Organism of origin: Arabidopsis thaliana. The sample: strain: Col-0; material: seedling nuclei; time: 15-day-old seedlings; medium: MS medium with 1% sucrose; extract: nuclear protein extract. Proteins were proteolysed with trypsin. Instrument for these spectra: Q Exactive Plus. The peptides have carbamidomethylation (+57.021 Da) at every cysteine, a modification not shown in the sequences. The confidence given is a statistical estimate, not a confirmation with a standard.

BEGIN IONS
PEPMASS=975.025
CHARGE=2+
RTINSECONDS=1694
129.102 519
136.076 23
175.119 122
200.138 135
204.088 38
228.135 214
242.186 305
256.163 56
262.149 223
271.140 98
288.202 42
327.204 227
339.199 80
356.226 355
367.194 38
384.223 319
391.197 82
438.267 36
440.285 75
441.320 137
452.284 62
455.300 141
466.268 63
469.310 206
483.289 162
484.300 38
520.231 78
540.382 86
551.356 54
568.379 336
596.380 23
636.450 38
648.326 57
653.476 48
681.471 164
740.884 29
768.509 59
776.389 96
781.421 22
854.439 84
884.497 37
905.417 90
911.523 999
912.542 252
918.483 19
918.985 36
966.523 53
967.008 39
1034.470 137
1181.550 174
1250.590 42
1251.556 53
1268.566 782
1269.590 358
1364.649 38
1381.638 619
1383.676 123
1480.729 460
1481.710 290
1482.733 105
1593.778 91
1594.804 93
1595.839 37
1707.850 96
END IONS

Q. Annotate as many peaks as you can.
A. 175.119 -> y(1), 200.138 -> int. NI-CO, 228.135 -> int. NI, 242.186 -> b(2), 262.149 -> y(2), 327.204 -> int. NIV, 339.199 -> b(3)-NH3, 356.226 -> b(3), 391.197 -> y(3), 440.285 -> int. NIVI, 441.320 -> a(4), 452.284 -> b(4)-NH3, 469.310 -> b(4), 520.231 -> y(4), 540.382 -> a(5), 551.356 -> b(5)-NH3, 568.379 -> b(5), 648.326 -> y(5), 681.471 -> b(6), 768.509 -> b(7), 776.389 -> y(6), 854.439 -> y(14)++, 905.417 -> y(7), 918.483 -> y(15)++, 918.985 -> y(15)++ iso1, 966.523 -> parent-NH3++, 1034.470 -> y(8), 1181.550 -> y(9), 1251.556 -> y(10)-NH3, 1268.566 -> y(10), 1364.649 -> y(11)-NH3, 1381.638 -> y(11), 1480.729 -> y(12), 1707.850 -> y(14)

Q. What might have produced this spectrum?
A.
  IKNIVISFEEQKEESR: secure, 99%

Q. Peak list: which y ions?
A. y1, y2, y3, y4, y5, y6, y7, y8, y9, y10, y11, y12, y14 and y15.

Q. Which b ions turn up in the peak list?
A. b2, b3, b4, b5, b6 and b7.